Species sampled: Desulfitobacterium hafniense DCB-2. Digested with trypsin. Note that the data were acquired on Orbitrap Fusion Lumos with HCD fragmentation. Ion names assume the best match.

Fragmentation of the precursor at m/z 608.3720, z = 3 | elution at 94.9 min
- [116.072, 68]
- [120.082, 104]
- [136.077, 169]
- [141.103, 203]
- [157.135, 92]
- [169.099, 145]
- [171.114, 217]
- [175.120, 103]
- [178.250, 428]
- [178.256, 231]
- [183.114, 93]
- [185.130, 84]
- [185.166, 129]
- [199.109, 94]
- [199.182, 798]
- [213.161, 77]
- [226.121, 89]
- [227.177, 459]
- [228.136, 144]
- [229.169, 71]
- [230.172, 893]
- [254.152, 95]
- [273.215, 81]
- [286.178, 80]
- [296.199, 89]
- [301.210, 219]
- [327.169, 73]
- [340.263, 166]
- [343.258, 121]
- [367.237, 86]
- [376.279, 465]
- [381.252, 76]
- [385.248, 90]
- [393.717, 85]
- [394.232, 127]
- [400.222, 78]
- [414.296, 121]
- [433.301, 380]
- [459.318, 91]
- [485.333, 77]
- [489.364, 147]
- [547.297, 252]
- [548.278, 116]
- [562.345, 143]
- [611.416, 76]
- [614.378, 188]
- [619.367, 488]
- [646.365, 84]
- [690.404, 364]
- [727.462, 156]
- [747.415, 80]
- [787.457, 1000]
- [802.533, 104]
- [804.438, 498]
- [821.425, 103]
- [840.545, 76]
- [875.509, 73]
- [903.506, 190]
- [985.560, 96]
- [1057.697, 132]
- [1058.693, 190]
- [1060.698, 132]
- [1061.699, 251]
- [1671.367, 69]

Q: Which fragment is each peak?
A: y1 (376.279), y2 (433.301), y3 (562.345), y4 (619.367), y5 (690.404), y6 (787.457), y6++ (394.232), y8 (985.560), b2 (227.177), b3 (340.263), b6 (611.416), a2 (199.182), PAG internal (226.121), TAI internal (286.178), TPAG internal (327.169), LVTA internal (385.248), TAIN internal (400.222), tag ion (230.172)

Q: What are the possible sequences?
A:
1) LILVTAINPTPAGEGK[+229.1629], near certain

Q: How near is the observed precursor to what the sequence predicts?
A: With a calculated m/z of 608.3662, the error comes to +9.6 ppm.